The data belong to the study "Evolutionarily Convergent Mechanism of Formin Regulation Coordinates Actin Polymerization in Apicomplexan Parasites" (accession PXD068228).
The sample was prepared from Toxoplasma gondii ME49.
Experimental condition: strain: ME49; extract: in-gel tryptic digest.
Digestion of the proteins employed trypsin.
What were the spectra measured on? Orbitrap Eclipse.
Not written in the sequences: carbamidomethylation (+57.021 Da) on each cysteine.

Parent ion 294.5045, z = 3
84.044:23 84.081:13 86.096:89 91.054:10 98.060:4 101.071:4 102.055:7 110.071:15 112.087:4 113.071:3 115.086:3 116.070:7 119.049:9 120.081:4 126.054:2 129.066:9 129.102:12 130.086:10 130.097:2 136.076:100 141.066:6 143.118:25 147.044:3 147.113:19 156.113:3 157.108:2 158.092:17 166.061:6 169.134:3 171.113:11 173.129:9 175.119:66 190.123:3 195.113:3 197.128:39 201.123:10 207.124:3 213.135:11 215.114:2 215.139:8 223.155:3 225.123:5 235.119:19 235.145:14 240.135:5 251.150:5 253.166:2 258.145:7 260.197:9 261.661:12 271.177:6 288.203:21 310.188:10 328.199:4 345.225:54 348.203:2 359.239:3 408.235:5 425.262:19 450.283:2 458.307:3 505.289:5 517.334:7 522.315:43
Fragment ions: imm(L/I) 86.096, imm(H) 110.071, imm(R-NH3) 112.087, imm(Y) 136.076, y1-H2O 157.108, y1-NH3 158.092, int VP-CO 169.134, y1 175.119, int PP 195.113, int VP 197.128, int PH-CO 207.124, y3 2+ 213.135, int HL-CO 223.155, int PH 235.119, a2 235.145, int HL 251.150, y4 2+ 261.661, y2-NH3 271.177, y2 288.203, y5 2+ 310.188, int PHL 348.203, y3-NH3 408.235, y3 425.262, y4-NH3 505.289, y4 522.315
Best hit: YVPPHLR
Conf.: 0.99
Elemental formula: C42H64N12O9 | Mass error: -0.3 ppm | Share of listed intensity explained: 61% | Bond coverage: 5 of 6 | Protein match: RNA helicase (DDX3X, A0A125YSI7)